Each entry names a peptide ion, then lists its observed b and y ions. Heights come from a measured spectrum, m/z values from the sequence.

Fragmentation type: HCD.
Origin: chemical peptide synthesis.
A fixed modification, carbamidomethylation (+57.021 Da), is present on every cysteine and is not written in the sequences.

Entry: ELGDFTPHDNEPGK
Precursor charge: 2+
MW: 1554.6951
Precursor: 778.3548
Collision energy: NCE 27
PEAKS
147.113,5% (y1);
204.134,4% (y2);
243.134,9% (b2);
300.155,1% (b3);
301.187,58% (y3);
398.683,2% (y7++);
415.182,6% (b4);
430.230,3% (y4);
447.209,12% (y8++);
497.733,4% (y9++);
544.273,13% (y5);
562.251,8% (b5);
571.267,10% (y10++);
628.265,2% (b11++);
628.781,6% (y11++);
657.291,36% (y12++);
659.299,14% (y6);
663.298,12% (b6);
713.833,10% (y13++);
760.351,21% (b7);
796.358,9% (y7);
893.411,100% (y8);
897.410,3% (b8);
994.459,23% (y9);
1012.437,5% (b9);
1126.480,3% (b10);
1141.527,14% (y10);
1255.523,23% (b11);
1256.554,14% (y11);
1313.576,17% (y12);
1352.575,1% (b12);
1409.597,2% (b13)

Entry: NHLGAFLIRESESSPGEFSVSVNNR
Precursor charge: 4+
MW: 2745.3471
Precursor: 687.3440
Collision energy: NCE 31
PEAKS
175.119,10% (y1);
252.109,40% (b2);
289.162,3% (y2);
365.193,21% (b3);
403.205,19% (y3);
422.215,2% (b4);
461.741,2% (y8++);
493.252,6% (b5);
502.273,23% (y4);
589.305,100% (y5);
603.299,7% (y11++);
619.836,4% (b11++);
640.320,4% (b6);
684.357,11% (b12++);
688.374,35% (y6);
727.873,14% (b13++);
749.034,9% (b21+++);
771.389,30% (b14++);
775.406,46% (y7);
848.426,20% (b16++);
912.947,36% (b17++);
922.474,15% (y8);
986.482,4% (b18++);
1029.998,4% (b19++);
1108.538,4% (y10);
1541.771,4% (b14)

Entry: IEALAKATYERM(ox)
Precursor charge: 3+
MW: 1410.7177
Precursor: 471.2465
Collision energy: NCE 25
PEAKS
166.053,5% (y1);
243.134,25% (b2);
307.634,1% (y4++);
314.171,5% (b3);
322.154,1% (y2);
349.216,1% (b7++);
358.158,1% (y5++);
393.676,1% (y6++);
399.740,1% (b8++);
427.255,1% (b4);
451.197,2% (y3);
457.724,5% (y7++);
493.242,10% (y8++);
498.292,1% (b5);
549.784,11% (y9++);
585.303,100% (y10++);
614.260,3% (y4);
623.843,1% (b11++);
649.824,56% (y11++);
715.308,5% (y5);
786.345,8% (y6);
798.472,1% (b8);
914.440,2% (y7);
985.477,1% (y8);
1098.561,1% (y9)

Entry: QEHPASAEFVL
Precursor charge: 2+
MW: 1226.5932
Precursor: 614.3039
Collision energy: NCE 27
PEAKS
132.102,7% (y1);
231.170,20% (y2);
258.108,1% (b2);
361.167,1% (b7++);
378.239,1% (y3);
395.167,4% (b3);
425.688,19% (b8++);
499.222,36% (b9++);
548.757,6% (b10++);
563.257,1% (b5);
650.289,2% (b6);
721.326,4% (b7);
850.369,61% (b8);
997.437,100% (b9);
1096.506,11% (b10)

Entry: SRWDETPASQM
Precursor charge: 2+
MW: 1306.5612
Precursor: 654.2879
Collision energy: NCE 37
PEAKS
150.058,25% (y1);
244.140,13% (b2);
278.117,9% (y2);
436.698,6% (b7++);
533.239,9% (y5);
545.247,57% (b4);
674.289,58% (b5);
775.337,100% (b6);
943.427,45% (b8);
1030.459,13% (b9)